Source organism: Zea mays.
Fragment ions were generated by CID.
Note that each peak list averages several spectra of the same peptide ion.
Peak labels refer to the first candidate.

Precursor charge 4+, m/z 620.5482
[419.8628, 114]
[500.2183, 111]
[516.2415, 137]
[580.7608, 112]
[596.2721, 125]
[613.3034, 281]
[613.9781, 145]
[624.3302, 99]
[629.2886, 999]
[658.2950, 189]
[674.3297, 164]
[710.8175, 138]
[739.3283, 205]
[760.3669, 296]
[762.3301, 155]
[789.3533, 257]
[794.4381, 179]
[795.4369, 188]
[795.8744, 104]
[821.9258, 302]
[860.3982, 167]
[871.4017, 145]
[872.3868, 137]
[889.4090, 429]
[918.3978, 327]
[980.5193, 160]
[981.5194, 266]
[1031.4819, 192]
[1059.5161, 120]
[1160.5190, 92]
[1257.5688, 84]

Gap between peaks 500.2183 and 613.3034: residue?
The gap equals 113.0851 and corresponds to leucine or isoleucine (L/I), which has a residue mass of 113.0841.

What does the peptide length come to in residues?
Residues: 20.

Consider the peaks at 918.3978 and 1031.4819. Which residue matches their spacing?
Gap: 113.0841 | Match: leucine or isoleucine (L/I) | Residue mass: 113.0841

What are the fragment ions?
674.3297 [y5]; 789.3533 [y6 +D]; 918.3978 [y7 +E]; 1031.4819 [y8 +I]; 516.2415 [y8^2]; 1160.5190 [y9 +E]; 580.7608 [y9^2]; 1257.5688 [y10 +P]; 629.2886 [y10^2]; 419.8628 [y10^3]; 710.8175 [y11^2 +Y]; 739.3283 [y12^2 +G]; 795.8744 [y13^2 +I]; 860.3982 [y14^2 +E]; 500.2183 [b4]; 613.3034 [b5 +L]; 760.3669 [b6 +F]; 889.4090 [b7 +E]; 1059.5161 [b9 +IG]; 596.2721 [b5-NH3]; 871.4017 [b7-H2O]; 872.3868 [b7-NH3]

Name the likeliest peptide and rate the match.
QHSFLFEIGYPEIEDNC[Carbamidomethyl]KPR - secure

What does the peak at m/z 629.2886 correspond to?
Ion y10^2 is the peak at m/z 629.2886: the last 10 residues (PEIEDNCKPR), charge 2+.

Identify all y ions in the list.
y5, y6, y7, y8, y9, y10, y11, y12, y13 and y14.